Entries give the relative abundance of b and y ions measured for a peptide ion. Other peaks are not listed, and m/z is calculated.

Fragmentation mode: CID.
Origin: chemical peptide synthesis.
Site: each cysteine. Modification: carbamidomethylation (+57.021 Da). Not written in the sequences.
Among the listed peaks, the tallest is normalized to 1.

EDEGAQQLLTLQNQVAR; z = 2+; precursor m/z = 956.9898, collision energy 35
<peaks>
345.224, 0.03 "y3"
374.119, 0.03 "b3"
465.262, 0.02 "y8^2+"
473.283, 0.06 "y4"
502.178, 0.03 "b5"
578.346, 0.03 "y10^2+"
587.326, 0.29 "y5"
630.237, 0.03 "b6"
642.375, 0.05 "y11^2+"
706.404, 0.05 "y12^2+"
715.385, 0.52 "y6"
741.923, 0.06 "y13^2+"
758.295, 0.11 "b7"
770.434, 0.03 "y14^2+"
828.469, 0.36 "y7"
871.379, 0.16 "b8"
892.469, 0.08 "y16^2+"
929.516, 1.00 "y8"
984.463, 0.17 "b9"
1042.600, 0.33 "y9"
1085.511, 0.11 "b10"
1155.684, 0.25 "y10"
1198.595, 0.14 "b11"
1283.743, 0.13 "y11"
1326.654, 0.10 "b12"
1411.802, 0.06 "y12"
1482.839, 0.02 "y13"
1539.860, 0.03 "y14"
1568.755, 0.05 "b14"
1667.823, 0.06 "b15"
1668.903, 0.05 "y15"
1738.861, 0.06 "b16"
</peaks>

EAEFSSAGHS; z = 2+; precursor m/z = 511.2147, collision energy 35
<peaks>
201.087, 0.10 "b2"
243.109, 0.03 "y2"
273.119, 0.01 "y6^2+"
300.130, 0.28 "y3"
330.130, 0.10 "b3"
346.654, 0.04 "y7^2+"
371.167, 0.34 "y4"
411.175, 0.17 "y8^2+"
446.693, 0.07 "y9^2+"
458.199, 1.00 "y5"
477.198, 0.03 "b4"
545.231, 0.92 "y6"
564.230, 0.02 "b5"
651.262, 0.05 "b6"
692.300, 0.41 "y7"
722.299, 0.04 "b7"
779.321, 0.01 "b8"
821.342, 0.15 "y8"
892.380, 0.02 "y9"
</peaks>

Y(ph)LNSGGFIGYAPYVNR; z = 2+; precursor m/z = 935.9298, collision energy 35
<peaks>
289.162, 0.03 "y2"
357.121, 0.02 "b2"
388.230, 0.04 "y3"
471.164, 0.01 "b3"
551.294, 0.02 "y4"
558.196, 0.03 "b4"
600.314, 0.01 "y10^2+"
615.217, 0.01 "b5"
648.346, 1.00 "y5"
672.239, 0.03 "b6"
700.852, 0.03 "y13^2+"
719.383, 0.63 "y6"
757.873, 0.06 "y14^2+"
814.415, 0.02 "y15^2+"
819.307, 0.09 "b7"
882.447, 0.14 "y7"
939.468, 0.03 "y8"
989.413, 0.06 "b9"
1052.552, 0.19 "y9"
1152.476, 0.35 "b10"
1199.621, 0.05 "y10"
1223.513, 0.63 "b11"
1256.642, 0.08 "y11"
1313.664, 0.09 "y12"
1320.566, 0.01 "b12"
1400.696, 0.07 "y13"
1483.629, 0.05 "b13"
1582.698, 0.08 "b14"
1696.741, 0.04 "b15"
</peaks>

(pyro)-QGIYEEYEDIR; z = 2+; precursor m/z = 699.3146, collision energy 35
<peaks>
288.203, 0.48 "y2"
403.230, 0.34 "y3"
412.693, 0.02 "y6^2+"
445.208, 0.28 "b4"
477.214, 0.02 "y7^2+"
532.273, 0.48 "y4"
558.746, 0.42 "y8^2+"
574.251, 0.53 "b5"
615.288, 0.09 "y9^2+"
643.799, 0.05 "y10^2+"
703.293, 0.09 "b6"
824.378, 1.00 "y6"
866.357, 0.33 "b7"
953.421, 0.42 "y7"
995.399, 0.28 "b8"
1110.426, 0.17 "b9"
1116.484, 0.03 "y8"
1223.510, 0.41 "b10"
</peaks>

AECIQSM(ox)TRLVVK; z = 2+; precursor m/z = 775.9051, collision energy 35
<peaks>
246.181, 0.20 "y2"
345.250, 0.08 "y3"
358.245, 0.02 "y6^2+"
361.118, 0.20 "b3"
458.334, 0.06 "y4"
474.202, 0.15 "b4"
475.279, 0.02 "y8^2+"
539.308, 0.25 "y9^2+"
547.242, 0.36 "b9^2+"
595.850, 0.11 "y10^2+"
602.260, 0.17 "b5"
603.784, 0.23 "b10^2+"
614.435, 0.19 "y5"
653.318, 0.33 "b11^2+"
675.865, 1.00 "y11^2+"
689.292, 0.13 "b6"
702.852, 0.22 "b12^2+"
715.482, 0.37 "y6"
740.387, 0.19 "y12^2+"
836.328, 0.03 "b7"
862.518, 0.12 "y7"
949.550, 0.43 "y8"
1077.609, 0.51 "y9"
1093.476, 0.12 "b9"
1190.693, 0.03 "y10"
1206.561, 0.16 "b10"
1305.629, 0.83 "b11"
1350.723, 0.07 "y11"
1404.697, 0.57 "b12"
</peaks>

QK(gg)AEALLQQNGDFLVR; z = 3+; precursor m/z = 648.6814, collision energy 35
<peaks>
186.106, 0.01 "b2^2+"
267.674, 0.02 "y4^2+"
274.187, 0.17 "y2"
286.145, 0.04 "b4^2+"
321.664, 0.04 "b5^2+"
353.698, 0.05 "y6^2+"
371.204, 0.06 "b2"
378.206, 0.05 "b6^2+"
387.271, 0.24 "y3"
410.719, 0.05 "y7^2+"
434.748, 0.47 "b7^2+"
442.241, 0.06 "b3"
474.749, 0.20 "y8^2+"
498.777, 0.52 "b8^2+"
534.340, 0.35 "y4"
538.778, 0.51 "y9^2+"
562.807, 0.39 "b9^2+"
571.283, 0.13 "b4"
595.320, 0.63 "y10^2+"
619.828, 1.00 "b10^2+"
642.321, 0.07 "b5"
648.339, 0.02 "b11^2+"
687.380, 0.07 "y12^2+"
706.388, 0.84 "y6"
751.902, 0.09 "y13^2+"
755.405, 0.42 "b6"
779.386, 0.20 "b13^2+"
787.420, 0.06 "y14^2+"
820.431, 0.83 "y7"
835.928, 0.21 "b14^2+"
868.489, 0.58 "b7"
885.463, 0.66 "b15^2+"
908.489, 0.09 "y15^2+"
948.490, 0.61 "y8"
996.547, 0.18 "b8"
1076.548, 0.19 "y9"
1124.606, 0.01 "b9"
1189.632, 0.01 "y10"
</peaks>

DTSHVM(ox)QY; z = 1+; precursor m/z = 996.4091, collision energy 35
<peaks>
304.114, 0.01 "b3"
310.140, 0.02 "y2"
441.173, 0.29 "b4"
457.175, 0.13 "y3"
540.241, 1.00 "b5"
556.244, 0.06 "y4"
687.277, 0.59 "b6"
693.302, 0.37 "y5"
780.334, 0.34 "y6"
815.335, 1.00 "b7"
881.382, 0.25 "y7"
</peaks>

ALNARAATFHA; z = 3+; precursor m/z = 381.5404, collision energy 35
<peaks>
185.128, 0.08 "b2"
334.696, 0.01 "b7^2+"
370.208, 0.01 "b4"
422.725, 0.06 "y8^2+"
475.230, 0.02 "y4"
479.746, 1.00 "y9^2+"
527.283, 0.01 "b10^2+"
536.288, 0.05 "y10^2+"
</peaks>

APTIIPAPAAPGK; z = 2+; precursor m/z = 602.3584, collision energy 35
<peaks>
270.145, 0.02 "b3"
354.706, 0.04 "y8^2+"
372.224, 0.01 "y4"
383.229, 0.11 "b4"
411.248, 0.02 "y9^2+"
496.313, 0.34 "b5"
518.313, 0.03 "y11^2+"
540.314, 0.15 "y6"
566.840, 0.09 "y12^2+"
593.366, 0.08 "b6"
611.351, 0.02 "y7"
664.403, 0.09 "b7"
708.404, 1.00 "y8"
821.488, 0.18 "y9"
832.493, 0.02 "b9"
934.572, 0.04 "y10"
1035.620, 0.04 "y11"
</peaks>

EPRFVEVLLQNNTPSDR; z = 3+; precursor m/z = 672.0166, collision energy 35
<peaks>
290.146, 0.01 "y2"
377.178, 0.03 "y3"
402.186, 0.02 "y7^2+"
429.229, 0.05 "b7^2+"
466.215, 0.11 "y8^2+"
474.231, 0.94 "y4"
485.771, 0.30 "b8^2+"
522.757, 0.07 "y9^2+"
542.313, 0.30 "b9^2+"
575.278, 0.28 "y5"
579.299, 0.05 "y10^2+"
606.343, 0.33 "b10^2+"
628.833, 0.04 "y11^2+"
629.341, 0.09 "b5"
663.364, 0.16 "b11^2+"
689.321, 0.17 "y6"
720.386, 0.29 "b12^2+"
758.383, 0.02 "b6"
770.910, 1.00 "b13^2+"
803.364, 0.27 "y7"
819.436, 0.02 "b14^2+"
857.452, 0.08 "b7"
862.952, 0.03 "b15^2+"
894.474, 0.02 "y15^2+"
920.465, 0.06 "b16^2+"
931.423, 0.22 "y8"
970.536, 0.18 "b8"
1044.507, 0.05 "y9"
1083.620, 0.09 "b9"
1211.678, 0.03 "b10"
</peaks>

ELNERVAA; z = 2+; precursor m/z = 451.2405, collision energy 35
<peaks>
161.092, 0.33 "y2"
243.134, 0.15 "b2"
260.160, 0.13 "y3"
321.664, 0.04 "b5^2+"
330.177, 0.20 "y6^2+"
357.177, 0.04 "b3"
371.198, 0.09 "b6^2+"
386.719, 0.09 "y7^2+"
406.717, 1.00 "b7^2+"
416.262, 0.28 "y4"
486.219, 0.02 "b4"
545.304, 0.15 "y5"
642.321, 0.13 "b5"
659.347, 0.46 "y6"
741.389, 0.22 "b6"
812.426, 0.04 "b7"
</peaks>